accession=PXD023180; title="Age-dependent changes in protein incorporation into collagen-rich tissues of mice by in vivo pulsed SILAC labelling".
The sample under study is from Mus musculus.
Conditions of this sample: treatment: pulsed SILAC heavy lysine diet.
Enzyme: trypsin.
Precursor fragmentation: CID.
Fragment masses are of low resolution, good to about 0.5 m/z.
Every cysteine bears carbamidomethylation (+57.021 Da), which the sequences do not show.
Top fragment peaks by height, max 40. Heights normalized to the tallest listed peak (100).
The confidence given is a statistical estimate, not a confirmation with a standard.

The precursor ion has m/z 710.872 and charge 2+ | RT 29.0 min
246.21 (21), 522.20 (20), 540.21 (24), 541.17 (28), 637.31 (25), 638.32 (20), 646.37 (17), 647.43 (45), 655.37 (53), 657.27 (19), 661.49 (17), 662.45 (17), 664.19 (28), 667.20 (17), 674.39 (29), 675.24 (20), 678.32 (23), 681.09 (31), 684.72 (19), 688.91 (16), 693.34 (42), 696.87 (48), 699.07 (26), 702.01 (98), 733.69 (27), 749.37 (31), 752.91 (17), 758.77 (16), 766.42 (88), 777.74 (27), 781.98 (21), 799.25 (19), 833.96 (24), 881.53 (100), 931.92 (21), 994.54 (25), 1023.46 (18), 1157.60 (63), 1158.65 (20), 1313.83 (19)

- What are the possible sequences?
  - EK(+6.02)YIDQEELNK(+6.02), near certain, 99%

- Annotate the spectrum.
  246.21: b2-H2O, 522.20: b4-H2O, 540.21: b4, 637.31: b5-H2O, 646.37: y10(2+), 655.37: b5, 702.01: p-H2O(2+), 749.37: y6-NH3, 766.42: y6, 881.53: y7, 994.54: y8, 1023.46: b8-H2O, 1157.60: y9, 1158.65: y9+i

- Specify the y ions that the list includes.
  y6, y7, y8, y9 and y10.

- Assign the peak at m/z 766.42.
  The ion y6 gives the peak at m/z 766.42; it corresponds to the last 6 residues (QEELNK), charge 1+.

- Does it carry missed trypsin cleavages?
  None were missed.